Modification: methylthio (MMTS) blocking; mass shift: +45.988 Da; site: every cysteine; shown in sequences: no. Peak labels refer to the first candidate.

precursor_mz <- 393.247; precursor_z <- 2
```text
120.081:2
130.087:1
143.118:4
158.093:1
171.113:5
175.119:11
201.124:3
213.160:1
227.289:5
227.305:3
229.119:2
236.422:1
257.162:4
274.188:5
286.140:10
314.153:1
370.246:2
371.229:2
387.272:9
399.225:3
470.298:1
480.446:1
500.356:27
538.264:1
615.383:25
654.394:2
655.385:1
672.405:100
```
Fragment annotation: 143.118 a_2 | 158.093 y_1-NH3 | 171.113 b_2 | 175.119 y_1 | 201.124 DL-CO internal | 213.160 IV internal | 229.119 DL internal | 257.162 y_2-NH3 | 274.188 y_2 | 286.140 b_3 | 370.246 y_3-NH3 | 371.229 a_4 | 387.272 y_3 | 399.225 b_4 | 500.356 y_4 | 615.383 y_5 | 654.394 y_6-H2O | 655.385 y_6-NH3 | 672.405 y_6
Top hit: IGDLIVR [very high]
Mods: none | Calculated mass: 784.4807 Da | Matched intensity: 93% | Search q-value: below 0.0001 | Observed mass: 784.479 Da | Residues whose order the peaks leave open: none

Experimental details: The sample was prepared from Arabidopsis thaliana. Seedlings in ½ MS or nitrogen-free ½ MS overnight, 50 µM biotin 1 h; streptavidin pull-down, on-bead trypsin digestion; nanoLC C18 120 min gradient, Orbitrap Exploris 480 DDA with FAIMS (CV −45/−60/−75 V). Conditions of this sample: strain: Col-0; material: seedlings, 7-day-old; extract: streptavidin pull-down of biotinylated proteins, on-bead trypsin digest. The peptides result from digestion with trypsin. MS/MS on Orbitrap Exploris 480, fragmentation by HCD.